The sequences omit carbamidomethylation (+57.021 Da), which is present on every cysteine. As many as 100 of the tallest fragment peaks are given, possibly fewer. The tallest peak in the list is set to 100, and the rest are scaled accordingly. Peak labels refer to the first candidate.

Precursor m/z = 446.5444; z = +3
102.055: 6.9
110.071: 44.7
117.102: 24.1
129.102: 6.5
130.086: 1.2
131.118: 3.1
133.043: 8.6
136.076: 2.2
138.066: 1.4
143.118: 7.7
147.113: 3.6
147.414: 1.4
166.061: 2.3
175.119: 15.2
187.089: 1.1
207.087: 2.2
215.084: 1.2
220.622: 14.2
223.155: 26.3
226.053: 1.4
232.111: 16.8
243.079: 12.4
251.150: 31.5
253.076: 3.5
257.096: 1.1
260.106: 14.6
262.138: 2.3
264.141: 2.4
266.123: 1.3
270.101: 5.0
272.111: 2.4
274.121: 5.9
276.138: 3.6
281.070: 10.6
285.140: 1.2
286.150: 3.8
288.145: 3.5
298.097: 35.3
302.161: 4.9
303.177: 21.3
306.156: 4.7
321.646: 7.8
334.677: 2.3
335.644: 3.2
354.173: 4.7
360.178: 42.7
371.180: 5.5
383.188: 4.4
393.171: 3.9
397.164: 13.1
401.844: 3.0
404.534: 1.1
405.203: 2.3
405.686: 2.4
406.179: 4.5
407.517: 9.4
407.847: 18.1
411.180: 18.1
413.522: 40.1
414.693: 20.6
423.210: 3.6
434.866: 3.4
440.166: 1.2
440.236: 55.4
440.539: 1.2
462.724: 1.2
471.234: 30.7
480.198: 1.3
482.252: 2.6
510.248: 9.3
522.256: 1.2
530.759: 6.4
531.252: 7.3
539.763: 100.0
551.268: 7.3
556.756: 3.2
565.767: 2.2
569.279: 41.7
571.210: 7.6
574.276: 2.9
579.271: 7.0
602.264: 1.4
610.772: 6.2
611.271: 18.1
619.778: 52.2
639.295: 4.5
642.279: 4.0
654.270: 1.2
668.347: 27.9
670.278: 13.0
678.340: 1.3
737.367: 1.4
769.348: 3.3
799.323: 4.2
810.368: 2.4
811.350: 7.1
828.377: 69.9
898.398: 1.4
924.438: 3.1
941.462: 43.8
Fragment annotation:
ion	m/z
y1	175.12
y2	303.18
y3	440.24
y3++	220.62
y4	569.28
y4++	285.14
y5	668.35
y5++	334.68
y6	828.38
y6++	414.69
y7	941.46
y7++	471.23
y8++	539.76
y8+++	360.18
y9++	619.78
y9+++	413.52
b2	260.11
b3	397.16
b4	510.25
b5	670.28
b5++	335.64
b6	769.35
b7	898.40
y2-NH3	286.15
y3-NH3	423.21
y4-H2O	551.27
y4-H2O++	276.14
y6-H2O	810.37
y6-NH3	811.35
y6-H2O++	405.69
y6-NH3++	406.18
y7-NH3	924.44
y7-NH3++	462.72
y8-H2O++	530.76
y8-NH3++	531.25
y9-H2O++	610.77
y9-NH3++	611.27
a2	232.11
a4	482.25
a5	642.28
parent-H2O+++	440.54
HL-CO internal	223.16
HL internal	251.15
HQ internal	266.12
CH-CO internal	270.10
LC internal	274.12
CH internal	298.10
CHL internal	411.18
CHLC internal	571.21
imm E	102.06
imm H	110.07
imm C(cam)	133.04
Best candidate: VCHLCVEHQR (99%)
Bond coverage: 9 of 9
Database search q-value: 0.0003
Neutral mass: 1336.611 Da
Stretches of unproven order: none

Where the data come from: Experimental condition: run type: standard; material: synthetic tryptic peptide pool. Which instrument and fragmentation? Orbitrap Fusion ETD and HCD. No biological sample was used; the peptides were synthesised.